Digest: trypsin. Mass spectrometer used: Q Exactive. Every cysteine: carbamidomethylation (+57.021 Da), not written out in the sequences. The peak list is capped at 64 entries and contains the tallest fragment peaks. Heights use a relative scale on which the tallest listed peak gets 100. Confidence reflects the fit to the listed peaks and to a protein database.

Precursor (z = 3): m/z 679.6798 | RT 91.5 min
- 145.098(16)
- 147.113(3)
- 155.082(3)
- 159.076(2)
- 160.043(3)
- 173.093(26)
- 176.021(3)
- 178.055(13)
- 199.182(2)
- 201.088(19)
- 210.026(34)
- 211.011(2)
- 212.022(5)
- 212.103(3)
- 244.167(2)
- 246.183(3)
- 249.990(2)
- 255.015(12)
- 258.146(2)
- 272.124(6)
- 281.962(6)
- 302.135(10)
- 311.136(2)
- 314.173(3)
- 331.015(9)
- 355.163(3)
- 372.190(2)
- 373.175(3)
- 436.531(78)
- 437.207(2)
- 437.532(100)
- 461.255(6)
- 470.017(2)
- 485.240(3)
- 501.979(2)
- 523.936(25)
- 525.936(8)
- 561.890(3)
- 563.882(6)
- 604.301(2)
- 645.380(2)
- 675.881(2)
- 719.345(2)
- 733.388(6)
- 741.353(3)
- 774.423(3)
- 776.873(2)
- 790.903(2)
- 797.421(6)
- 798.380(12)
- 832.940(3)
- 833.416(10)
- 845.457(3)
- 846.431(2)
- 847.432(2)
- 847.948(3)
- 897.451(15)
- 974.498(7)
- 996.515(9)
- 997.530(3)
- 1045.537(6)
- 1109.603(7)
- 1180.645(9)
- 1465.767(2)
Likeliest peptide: TAEAAGADGLALVVGHGGDEVK [0.99]
Precursor error: +0.1 ppm
Observed mass: 2036.018 Da
Stretches of unproven order: T1-A2, G6-A7, G9-L10, G17-E20
Peak annotations:
145.098,a2
147.113,y1
155.082,b2-18
173.093,b2
246.183,y2
272.124,AEA internal
302.135,b3
355.163,b4-18
373.175,b4
604.301,y6
675.881,y14^2
733.388,y15^2
741.353,y7
797.421,y17^2
798.380,y8
832.940,y18^2
897.451,y9
996.515,y10
1109.603,y11
1180.645,y12
1465.767,y15